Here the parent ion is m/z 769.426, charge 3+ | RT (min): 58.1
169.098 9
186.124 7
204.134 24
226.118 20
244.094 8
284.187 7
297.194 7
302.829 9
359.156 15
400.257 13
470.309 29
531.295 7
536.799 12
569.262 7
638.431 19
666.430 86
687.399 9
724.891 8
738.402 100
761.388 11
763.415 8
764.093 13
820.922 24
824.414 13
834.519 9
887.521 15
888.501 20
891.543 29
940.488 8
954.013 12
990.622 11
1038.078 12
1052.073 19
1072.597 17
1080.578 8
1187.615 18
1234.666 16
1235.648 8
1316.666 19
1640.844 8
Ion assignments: b6 at 666.430; b9 at 891.543; b4 at 470.309; y2 at 204.134; y16++ at 820.922; b17++ at 888.501; PAG internal at 226.118; a6 at 638.431; y12 at 1316.666; b20++ at 1052.073; y11 at 1187.615; y10 at 1072.597; b12 at 1234.666; y8 at 887.521; y4 at 400.257; y10++ at 536.799; b18++ at 954.013; b10 at 990.622; y6 at 687.399; PA internal at 169.098; b8 at 834.519; b21++ at 1080.578; prec-H2O+++ at 763.415; y16 at 1640.844; b5++ at 284.187; y5 at 531.295; y2-H2O at 186.124
Possible sequences:
#1 RVTIPVPAGVEDGQTVRMPVGK, very strong, 99%
Molecular formula: C100H172N30O30S
Calculated monoisotopic mass: 2305.2576 Da
Bond coverage: 14 of 21
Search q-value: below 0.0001
Protein: DnaJ homolog subfamily A member 3, mitochondrial (Dnaja3, Q99M87)
Organism: Mus musculus
Observed mass: 2305.256 Da

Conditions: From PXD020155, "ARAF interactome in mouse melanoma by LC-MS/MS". The sample was prepared from Mus musculus. The sample: strain: NRAS-mutated mouse melanoma cells; material: cultured melanoma cells; medium: HAM F-12 with 10% fetal bovine serum; extract: anti-ARAF immunoprecipitation, on-bead tryptic digest. enzyme=trypsin. Acquisition: HCD on Q Exactive HF-X.